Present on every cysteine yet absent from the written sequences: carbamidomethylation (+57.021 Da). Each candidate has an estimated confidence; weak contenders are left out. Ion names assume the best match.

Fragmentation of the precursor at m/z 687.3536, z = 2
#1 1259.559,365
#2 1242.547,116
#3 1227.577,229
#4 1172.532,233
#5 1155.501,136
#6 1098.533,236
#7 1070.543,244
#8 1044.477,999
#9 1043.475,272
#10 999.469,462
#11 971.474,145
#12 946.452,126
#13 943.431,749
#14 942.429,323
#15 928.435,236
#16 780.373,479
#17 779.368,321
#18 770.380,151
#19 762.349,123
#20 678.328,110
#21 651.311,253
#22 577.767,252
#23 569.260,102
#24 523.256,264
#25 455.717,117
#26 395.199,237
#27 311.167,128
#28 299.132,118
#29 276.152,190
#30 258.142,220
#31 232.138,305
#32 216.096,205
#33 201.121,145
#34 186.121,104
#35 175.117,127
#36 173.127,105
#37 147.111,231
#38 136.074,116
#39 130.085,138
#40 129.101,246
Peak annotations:
mz,ion
147.111,y1 +K
276.152,y2 +E
770.380,b6
928.435,b8 +SA
999.469,b9 +A
1098.533,b10 +V
1227.577,b11 +E
129.101,y1-H2O
130.085,y1-NH3
258.142,y2-H2O
455.717,b8-H2O²⁺
971.474,a9
1070.543,a10
678.328,precursor-H2O²⁺
Candidates:
1. RDEQQISAAVEK, fairly high
Mods: none
Theoretical neutral mass: 1372.6947 Da
Precursor mass error: -1.5 ppm
Intensity explained: 31%
Bonds covered: 5 of 11
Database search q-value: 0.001
Protein match: Hydroxysteroid dehydrogenase-like protein 2 (HSDL2, Q6YN16)
Taxon: Homo sapiens
Cleavage: one end was not made by the enzyme

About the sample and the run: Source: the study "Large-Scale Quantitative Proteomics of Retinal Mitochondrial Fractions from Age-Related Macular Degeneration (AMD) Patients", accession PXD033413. Sample origin: Homo sapiens. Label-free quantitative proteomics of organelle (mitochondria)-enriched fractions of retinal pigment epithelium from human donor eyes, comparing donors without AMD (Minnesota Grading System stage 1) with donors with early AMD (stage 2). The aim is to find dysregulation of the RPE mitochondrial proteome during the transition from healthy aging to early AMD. Conditions of this sample: material: retinal pigment epithelium, organelle-enriched fraction; clinical group: early AMD (Minnesota Grading System stage 2). The digesting enzyme was trypsin. Analysis was carried out on Orbitrap Fusion Lumos.